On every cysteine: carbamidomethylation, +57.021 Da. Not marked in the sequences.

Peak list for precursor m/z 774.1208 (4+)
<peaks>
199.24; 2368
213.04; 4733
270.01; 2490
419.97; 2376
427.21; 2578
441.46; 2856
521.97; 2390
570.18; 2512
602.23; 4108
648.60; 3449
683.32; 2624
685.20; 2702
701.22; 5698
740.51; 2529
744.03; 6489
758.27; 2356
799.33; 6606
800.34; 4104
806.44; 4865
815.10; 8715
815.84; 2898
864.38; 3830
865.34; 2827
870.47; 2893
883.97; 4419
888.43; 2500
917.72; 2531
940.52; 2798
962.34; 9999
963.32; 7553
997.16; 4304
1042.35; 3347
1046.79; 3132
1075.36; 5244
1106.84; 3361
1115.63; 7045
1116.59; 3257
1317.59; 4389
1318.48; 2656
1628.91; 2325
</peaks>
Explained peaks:
685.20  y6
799.33  y7
962.34  y8
1075.36  y9
1317.59  y11
1628.91  y14
815.10  y14++
888.43  y15++
1115.63  y20++
744.03  y20+++
701.22  b7
864.38  b8
427.21  b4-NH3
683.32  b7-H2O
800.34  y7 isotope
963.32  y8 isotope
Possible sequences:
  QLMAEAGYPDGQGFPTIELLYNTNEGHK: 90%
Modified residues: none
Molecular formula: C137H205N35O45S
Theoretical neutral mass: 3092.4550 Da
Error: -0.3 ppm
Bonds covered: 9 of 27
Source protein: ABC transporter, substrate-binding protein, family 5 (HMPREF0389_00804, D6GQ29)
Precursor neutral mass: 3092.454 Da
Order taken from the database: Q1-G7, P9-G13, P15-I17, E18-L19, T23-K28

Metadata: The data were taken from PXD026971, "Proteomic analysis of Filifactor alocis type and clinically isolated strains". Origin (species): Filifactor alocis. Sample details: material: cells; medium: fastidious anaerobe agar; time: 3 days; extract: tryptic digest (PreOmics iST). Digest: trypsin. MS instrument: Orbitrap Fusion | fragmentation: HCD. Fragments were measured at unit resolution, so match them within 0.5 m/z.